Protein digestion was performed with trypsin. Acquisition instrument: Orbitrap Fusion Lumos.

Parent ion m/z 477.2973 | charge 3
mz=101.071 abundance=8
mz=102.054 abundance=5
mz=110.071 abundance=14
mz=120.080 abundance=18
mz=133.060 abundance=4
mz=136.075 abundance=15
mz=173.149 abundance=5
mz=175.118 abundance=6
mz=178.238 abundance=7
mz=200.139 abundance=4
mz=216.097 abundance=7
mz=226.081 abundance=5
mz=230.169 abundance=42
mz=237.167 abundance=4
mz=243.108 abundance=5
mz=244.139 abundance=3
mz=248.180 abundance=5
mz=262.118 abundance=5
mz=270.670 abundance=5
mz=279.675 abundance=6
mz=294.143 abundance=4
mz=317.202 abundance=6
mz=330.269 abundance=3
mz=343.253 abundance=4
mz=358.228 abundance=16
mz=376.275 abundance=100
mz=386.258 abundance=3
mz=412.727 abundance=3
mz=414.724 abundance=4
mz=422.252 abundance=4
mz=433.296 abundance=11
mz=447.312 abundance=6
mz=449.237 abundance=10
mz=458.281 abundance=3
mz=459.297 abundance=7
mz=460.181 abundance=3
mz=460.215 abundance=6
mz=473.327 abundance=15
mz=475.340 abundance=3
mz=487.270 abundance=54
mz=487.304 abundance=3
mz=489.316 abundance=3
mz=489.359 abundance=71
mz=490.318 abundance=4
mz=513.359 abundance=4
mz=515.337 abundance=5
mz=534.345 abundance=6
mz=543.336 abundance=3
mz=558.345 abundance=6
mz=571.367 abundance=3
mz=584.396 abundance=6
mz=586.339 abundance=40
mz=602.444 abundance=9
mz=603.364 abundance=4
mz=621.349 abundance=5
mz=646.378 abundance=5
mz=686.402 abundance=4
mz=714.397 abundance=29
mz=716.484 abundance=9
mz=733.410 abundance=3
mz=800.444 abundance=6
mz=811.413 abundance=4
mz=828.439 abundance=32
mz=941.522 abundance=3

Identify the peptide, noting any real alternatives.
1. (tmt)-QEVQNLIK(tmt) [99%]

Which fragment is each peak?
[(101.071, "imm(Q)"), (102.054, "imm(E)"), (230.169, "cleaved tag"), (243.108, "int(QN)"), (358.228, "b1"), (376.275, "y1"), (487.270, "b2"), (489.359, "y2"), (558.345, "a3"), (586.339, "b3"), (602.444, "y3"), (686.402, "a4"), (714.397, "b4"), (716.484, "y4"), (800.444, "a5"), (811.413, "b5-NH3"), (828.439, "b5"), (941.522, "b6")]

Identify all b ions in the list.
b1, b2, b3, b4, b5 and b6.